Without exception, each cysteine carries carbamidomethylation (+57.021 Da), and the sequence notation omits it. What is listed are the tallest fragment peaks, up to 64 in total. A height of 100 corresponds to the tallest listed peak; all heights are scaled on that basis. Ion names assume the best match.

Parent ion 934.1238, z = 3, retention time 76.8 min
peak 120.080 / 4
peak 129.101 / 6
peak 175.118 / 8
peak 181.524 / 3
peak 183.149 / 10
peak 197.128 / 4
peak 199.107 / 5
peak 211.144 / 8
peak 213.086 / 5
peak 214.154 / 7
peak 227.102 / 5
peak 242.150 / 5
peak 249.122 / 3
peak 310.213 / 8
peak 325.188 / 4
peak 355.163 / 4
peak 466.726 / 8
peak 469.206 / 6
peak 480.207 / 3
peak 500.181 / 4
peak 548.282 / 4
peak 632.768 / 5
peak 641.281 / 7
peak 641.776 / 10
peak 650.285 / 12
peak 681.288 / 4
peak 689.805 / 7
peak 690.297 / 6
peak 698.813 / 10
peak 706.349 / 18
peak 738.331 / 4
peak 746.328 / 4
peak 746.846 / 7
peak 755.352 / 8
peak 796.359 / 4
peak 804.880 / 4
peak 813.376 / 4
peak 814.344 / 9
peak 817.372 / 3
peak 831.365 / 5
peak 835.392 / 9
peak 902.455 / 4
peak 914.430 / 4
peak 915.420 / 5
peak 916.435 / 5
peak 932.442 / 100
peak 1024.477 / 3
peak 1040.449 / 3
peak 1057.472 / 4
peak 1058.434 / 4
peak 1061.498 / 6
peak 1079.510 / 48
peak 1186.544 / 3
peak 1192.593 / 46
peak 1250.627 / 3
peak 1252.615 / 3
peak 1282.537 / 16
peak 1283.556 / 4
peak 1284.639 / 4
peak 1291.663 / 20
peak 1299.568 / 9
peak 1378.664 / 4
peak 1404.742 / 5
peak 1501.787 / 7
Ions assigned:
* 175.118 = y1
* 548.282 = y5
* 706.349 = y7
* 835.392 = y8
* 932.442 = y9
* 466.726 = y9++
* 1079.510 = y10
* 1192.593 = y11
* 1291.663 = y12
* 1404.742 = y13
* 1501.787 = y14
* 242.150 = b2
* 831.365 = b7
* 1057.472 = b9
* 1299.568 = b11
* 650.285 = b11++
* 698.813 = b12++
* 755.352 = b13++
* 804.880 = b14++
* 817.372 = y8-H2O
* 914.430 = y9-H2O
* 915.420 = y9-NH3
* 1061.498 = y10-H2O
* 500.181 = b4-NH3
* 814.344 = b7-NH3
* 1040.449 = b9-NH3
* 1282.537 = b11-NH3
* 641.281 = b11-H2O++
* 641.776 = b11-NH3++
* 689.805 = b12-H2O++
* 690.297 = b12-NH3++
* 746.846 = b13-NH3++
* 214.154 = a2
* 183.149 = internal PL-CO
* 199.107 = internal PE-CO
* 211.144 = internal PL
* 213.086 = internal DP
* 227.102 = internal PE
* 310.213 = internal PLV
* 325.188 = internal NPL
* 355.163 = internal PEQ
* 469.206 = internal PEQN
* 120.080 = F immonium
Suggested sequence: QLDCAKDPEQNPLVIFPEGTTTNGR (confidence 0.99)
Molecular formula: C119H190N34O42S | Calculated mass: 2799.3498 Da | Precursor error: -0.1 ppm | Intensity explained: 85% | Cleavages seen: 13 of 24 | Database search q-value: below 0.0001 | Protein: Acyltransferase domain-containing protein (TGME49_223910, A0A125YL01) | Location: 230-254 | Species: Toxoplasma gondii | Observed mass: 2799.350 Da | Residues the ladder does not order: Q1-L2, D3-D7, P8-E9, Q10-N11, G19-T20, T21-G24

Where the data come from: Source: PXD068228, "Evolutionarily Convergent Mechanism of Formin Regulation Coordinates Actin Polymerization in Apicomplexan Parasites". Sample from Toxoplasma gondii ME49. Sample conditions: strain: ME49; extract: in-gel tryptic digest. Digested with trypsin. Data were collected on Orbitrap Eclipse.